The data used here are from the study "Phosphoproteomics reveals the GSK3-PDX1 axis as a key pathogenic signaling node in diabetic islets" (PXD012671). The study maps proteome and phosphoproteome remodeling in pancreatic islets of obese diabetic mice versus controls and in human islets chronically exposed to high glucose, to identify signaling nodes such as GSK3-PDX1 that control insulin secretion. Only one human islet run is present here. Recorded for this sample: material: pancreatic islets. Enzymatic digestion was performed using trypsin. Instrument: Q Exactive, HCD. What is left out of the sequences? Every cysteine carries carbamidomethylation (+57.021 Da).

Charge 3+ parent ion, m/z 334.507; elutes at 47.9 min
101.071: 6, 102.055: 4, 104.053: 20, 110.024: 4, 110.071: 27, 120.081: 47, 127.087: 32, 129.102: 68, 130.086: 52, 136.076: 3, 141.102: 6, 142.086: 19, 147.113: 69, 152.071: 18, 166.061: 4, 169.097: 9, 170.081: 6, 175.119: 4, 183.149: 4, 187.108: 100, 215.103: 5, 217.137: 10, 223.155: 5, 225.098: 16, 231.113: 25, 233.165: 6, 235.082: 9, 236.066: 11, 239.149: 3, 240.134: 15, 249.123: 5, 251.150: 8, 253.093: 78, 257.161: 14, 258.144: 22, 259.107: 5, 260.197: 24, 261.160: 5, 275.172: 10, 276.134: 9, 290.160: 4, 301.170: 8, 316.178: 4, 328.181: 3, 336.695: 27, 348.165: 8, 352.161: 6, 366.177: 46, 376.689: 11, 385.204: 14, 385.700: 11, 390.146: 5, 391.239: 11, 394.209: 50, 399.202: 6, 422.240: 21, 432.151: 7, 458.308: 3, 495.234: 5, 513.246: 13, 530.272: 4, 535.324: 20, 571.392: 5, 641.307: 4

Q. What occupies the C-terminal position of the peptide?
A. Lysine, K.

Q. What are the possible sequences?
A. DVDHLFQK
Confidence: high

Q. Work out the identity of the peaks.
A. imm. Q 101.07 | imm. H 110.07 | imm. F 120.08 | y1-H2O 129.10 | y1-NH3 130.09 | y1 147.11 | a2 187.11 | b2 215.10 | int HL-CO 223.16 | int DH-CO 225.10 | int LF-CO 233.17 | int HL 251.15 | int DH 253.09 | y2-H2O 257.16 | y2-NH3 258.14 | int LF 261.16 | y2 275.17 | int FQ 276.13 | y5-NH3++ 328.18 | y5++ 336.70 | int VDH 352.16 | int DHL 366.18 | y6-H2O++ 385.20 | y6-NH3++ 385.70 | y6++ 394.21 | y3 422.24 | int DHLF 513.25 | y4 535.32

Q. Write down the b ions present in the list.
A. b2.